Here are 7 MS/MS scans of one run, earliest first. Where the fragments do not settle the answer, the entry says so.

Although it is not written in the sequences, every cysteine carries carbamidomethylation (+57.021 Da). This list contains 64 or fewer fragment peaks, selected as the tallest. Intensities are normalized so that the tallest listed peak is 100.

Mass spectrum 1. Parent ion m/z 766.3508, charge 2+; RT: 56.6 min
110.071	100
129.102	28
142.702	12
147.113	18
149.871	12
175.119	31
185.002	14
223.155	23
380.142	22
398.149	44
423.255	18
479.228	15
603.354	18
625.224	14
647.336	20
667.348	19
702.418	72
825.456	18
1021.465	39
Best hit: MEHIASTDCALQR
Chance of being right: 85%
PTMs: only the fixed ones; Calculated monoisotopic mass: 1530.6919 Da; Explained intensity: 48%; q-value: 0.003; Source protein: Uncharacterized protein (CHLRE_12g509100v5, A8IKF1); Location: 116-128; Order not shown by the fragments: M1-H3, A5-D8, C9-Q12
Peak identities: 110.07 (immonium H), 398.15 (b3+), 1021.47 (y9+), 175.12 (y1+), 380.14 (b3-H2O+), 647.34 (y5+)

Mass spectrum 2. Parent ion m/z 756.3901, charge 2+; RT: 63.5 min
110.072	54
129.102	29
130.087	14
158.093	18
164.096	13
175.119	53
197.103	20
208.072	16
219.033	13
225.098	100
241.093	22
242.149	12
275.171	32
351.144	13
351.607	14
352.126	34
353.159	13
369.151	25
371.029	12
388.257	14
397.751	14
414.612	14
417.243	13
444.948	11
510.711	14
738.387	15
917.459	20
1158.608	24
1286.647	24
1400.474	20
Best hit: SHQGAIVAIENSER with an M+1 precursor
Chance of being right: 80%
Peak identities: 225.10 (b2+), 110.07 (immonium H), 175.12 (y1+), 1286.65 (y12+), 1158.61 (y11+), 917.46 (y8+), 197.10 (a2+), 158.09 (y1-NH3+), 353.16 (b3+), 242.15 (internal GAI)

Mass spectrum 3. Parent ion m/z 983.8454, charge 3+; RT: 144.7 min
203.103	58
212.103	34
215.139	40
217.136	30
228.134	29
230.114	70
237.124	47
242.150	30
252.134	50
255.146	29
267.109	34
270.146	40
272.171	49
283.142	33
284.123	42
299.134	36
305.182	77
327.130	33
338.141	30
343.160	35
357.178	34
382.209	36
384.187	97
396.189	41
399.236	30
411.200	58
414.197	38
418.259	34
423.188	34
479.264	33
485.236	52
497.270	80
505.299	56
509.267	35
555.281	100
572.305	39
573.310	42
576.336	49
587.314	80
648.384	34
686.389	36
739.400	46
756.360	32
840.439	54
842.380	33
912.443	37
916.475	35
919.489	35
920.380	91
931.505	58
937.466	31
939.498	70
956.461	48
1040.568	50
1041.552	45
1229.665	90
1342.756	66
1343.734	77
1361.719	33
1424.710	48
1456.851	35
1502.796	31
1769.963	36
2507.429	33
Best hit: TTTGALSTTPTANLVSAGTYTVTYASIGTK with an M+1 precursor
Chance of being right: 80%
Close rivals: TTTGALSTTPTAN[+0.9840]LVSAGTYTVTYASIGTK [5%]
The extra dalton could be deamidation or an isotope peak.
Peak identities for the leading candidate: 384.19 (internal PTAN), 497.27 (internal PTANL), 305.18 (y3+), 230.11 (internal TGA), 939.50 (y9+), 203.10 (b2+), 505.30 (y5+), 840.44 (y8+), 1040.57 (y10+), 252.13 (internal PTA-H2O), 576.34 (y6+), 739.40 (y7+), 270.15 (internal PTA), 414.20 (b5-H2O+), 343.16 (b4-H2O+), 212.10 (internal TGA-H2O), 423.19 (internal GTYT), 418.26 (y4+), 1361.72 (y13+), 242.15 (internal GAL)

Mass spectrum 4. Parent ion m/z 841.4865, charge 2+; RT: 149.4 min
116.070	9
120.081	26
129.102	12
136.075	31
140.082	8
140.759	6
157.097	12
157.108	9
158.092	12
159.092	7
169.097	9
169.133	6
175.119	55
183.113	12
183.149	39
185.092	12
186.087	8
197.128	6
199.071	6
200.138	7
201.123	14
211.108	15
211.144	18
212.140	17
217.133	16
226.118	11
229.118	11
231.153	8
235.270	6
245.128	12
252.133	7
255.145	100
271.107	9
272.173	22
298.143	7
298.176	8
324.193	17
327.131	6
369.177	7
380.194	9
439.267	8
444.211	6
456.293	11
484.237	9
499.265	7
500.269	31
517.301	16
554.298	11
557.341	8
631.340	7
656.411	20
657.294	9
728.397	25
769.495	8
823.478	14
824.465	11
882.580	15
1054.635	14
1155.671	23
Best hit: VESPITGDLLVTPLAR with an M+1 precursor
Chance of being right: 99%
PTMs: none; Calculated monoisotopic mass: 1679.9458 Da; Explained intensity: 29%; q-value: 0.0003; Source protein: Uncharacterized protein (CHLRE_17g732150v5, A8JFD9); Location: 103-118; Order not shown by the fragments: V1-E2, S3-I5, G7-D8, P13-A15
Peak identities: 175.12 (y1+), 1155.67 (y11+), 656.41 (y6+), 882.58 (y8+), 211.11 (b2-H2O+), 1054.64 (y10+), 201.12 (a2+), 158.09 (y1-NH3+), 456.29 (y4+), 229.12 (b2+), 484.24 (internal PITGD), 157.11 (y1-H2O+), 769.50 (y7+), 439.27 (y4-NH3+), 557.34 (y5+), 298.18 (internal SPI), 298.14 (b3-H2O+)

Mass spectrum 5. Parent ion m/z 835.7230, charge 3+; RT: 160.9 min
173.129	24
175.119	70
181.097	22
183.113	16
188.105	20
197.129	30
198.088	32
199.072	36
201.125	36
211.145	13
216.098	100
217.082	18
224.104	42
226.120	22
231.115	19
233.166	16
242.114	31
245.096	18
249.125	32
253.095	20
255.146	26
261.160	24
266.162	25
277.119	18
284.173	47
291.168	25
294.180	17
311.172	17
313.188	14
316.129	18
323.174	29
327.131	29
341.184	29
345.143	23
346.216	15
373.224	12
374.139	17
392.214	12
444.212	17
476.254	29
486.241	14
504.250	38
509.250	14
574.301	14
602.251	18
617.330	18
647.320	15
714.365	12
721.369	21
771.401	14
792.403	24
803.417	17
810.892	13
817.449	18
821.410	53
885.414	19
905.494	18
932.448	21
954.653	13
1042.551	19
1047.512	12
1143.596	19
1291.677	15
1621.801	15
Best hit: PGSVYIWEFESEPVPM[+15.9949]ELDHK
Chance of being right: 90%
PTMs: oxidation on M16; Calculated monoisotopic mass: 2504.1570 Da; Explained intensity: 28%; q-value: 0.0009; Source protein: 5'-nucleotidase (CHLRE_03g180450v5, A0A2K3DXP6); Location: 484-504; Termini: one end was not made by the enzyme; Order not shown by the fragments: P1-S3, F9-V14, P15-D19, H20-K21
Peak identities: 284.17 (y2+), 224.10 (b3-H2O+), 504.25 (b5+), 242.11 (b3+), 323.17 (b4-H2O+), 341.18 (b4+), 476.25 (a5+), 266.16 (y2-H2O+), 932.45 (b8+), 885.41 (y7+), 617.33 (b6+), 602.25 (internal PM[+15.9949]ELD), 374.14 (internal PM[+15.9949]E), 294.18 (internal PVP), 803.42 (b7+), 486.24 (b5-H2O+), 313.19 (a4+)

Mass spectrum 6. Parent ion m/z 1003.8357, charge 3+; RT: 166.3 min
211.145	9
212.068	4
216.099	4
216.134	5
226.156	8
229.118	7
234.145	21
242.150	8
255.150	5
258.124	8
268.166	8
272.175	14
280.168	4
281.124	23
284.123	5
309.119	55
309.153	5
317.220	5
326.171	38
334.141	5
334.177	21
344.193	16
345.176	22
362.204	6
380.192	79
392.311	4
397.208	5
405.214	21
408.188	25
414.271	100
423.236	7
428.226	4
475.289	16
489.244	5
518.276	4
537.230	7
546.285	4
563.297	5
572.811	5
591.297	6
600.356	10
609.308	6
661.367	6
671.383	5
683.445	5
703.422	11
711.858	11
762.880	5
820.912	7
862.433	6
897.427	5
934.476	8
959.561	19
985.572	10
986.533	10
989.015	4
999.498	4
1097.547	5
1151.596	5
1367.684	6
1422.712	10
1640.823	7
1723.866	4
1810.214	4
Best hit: GN[-17.0265]GPVEATPIDISHRDPIYDFAWLQSK
Chance of being right: 35%
Peak identities: 380.19 (a5+), 309.12 (b4+), 326.17 (internal PVE), 408.19 (b5+), 281.12 (a4+), 345.18 (y3-NH3+), 234.15 (y2+), 344.19 (y3-H2O+), 475.29 (y4+), 537.23 (b6+), 661.37 (y5+), 362.20 (y3+), 216.13 (y2-H2O+), 334.14 (internal DFA), 397.21 (internal PVEA), 489.24 (y8-NH3++), 212.07 (b3+), 428.23 (internal WLQ), 999.50 (b19-H2O++), 518.28 (internal FAWL)

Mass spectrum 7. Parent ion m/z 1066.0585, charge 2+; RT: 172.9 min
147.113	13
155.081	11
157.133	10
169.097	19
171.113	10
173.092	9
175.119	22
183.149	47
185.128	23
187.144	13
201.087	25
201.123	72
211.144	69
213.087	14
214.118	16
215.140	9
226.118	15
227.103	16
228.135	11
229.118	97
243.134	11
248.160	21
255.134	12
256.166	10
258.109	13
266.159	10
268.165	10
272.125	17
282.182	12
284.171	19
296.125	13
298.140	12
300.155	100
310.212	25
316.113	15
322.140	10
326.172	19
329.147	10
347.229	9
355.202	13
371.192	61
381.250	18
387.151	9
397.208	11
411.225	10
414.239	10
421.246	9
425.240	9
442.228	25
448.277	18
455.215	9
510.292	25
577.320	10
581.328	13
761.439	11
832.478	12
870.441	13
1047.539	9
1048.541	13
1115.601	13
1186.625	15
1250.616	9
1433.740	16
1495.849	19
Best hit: DLAAAEPLVAEAM[+15.9949]AALETVTK with an M+1 precursor
Chance of being right: 99%
PTMs: oxidation on M13; Calculated monoisotopic mass: 2129.0926 Da; Explained intensity: 50%; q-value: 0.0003; Order not shown by the fragments: D1-L2, E6-M13, A15-L16
Peak identities: 300.16 (b3+), 229.12 (b2+), 201.12 (a2+), 371.19 (b4+), 510.29 (internal PLVAE), 310.21 (internal PLV), 442.23 (b5+), 248.16 (y2+), 381.25 (internal PLVA), 448.28 (y4+), 272.13 (internal AAE), 214.12 (internal AAA), 1186.63 (y12-CH4SO+), 581.33 (internal PLVAEA), 1115.60 (y11-CH4SO+), 147.11 (y1+), 298.14 (internal AEP), 832.48 (y8+), 761.44 (y7+), 256.17 (internal LAA), 411.23 (internal AEPL), 577.32 (y5+), 347.23 (y3+)

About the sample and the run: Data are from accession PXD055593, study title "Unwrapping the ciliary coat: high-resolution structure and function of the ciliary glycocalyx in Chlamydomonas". Material from Chlamydomonas reinhardtii was analysed. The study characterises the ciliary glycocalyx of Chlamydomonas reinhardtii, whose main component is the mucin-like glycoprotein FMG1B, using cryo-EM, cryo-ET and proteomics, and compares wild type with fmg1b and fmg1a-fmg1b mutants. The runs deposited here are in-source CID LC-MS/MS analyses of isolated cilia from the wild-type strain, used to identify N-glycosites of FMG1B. Conditions of this sample: strain: M32; genotype: wild type; material: isolated cilia. Cleavage enzyme: trypsin. Data were collected with HCD fragmentation on Q Exactive HF.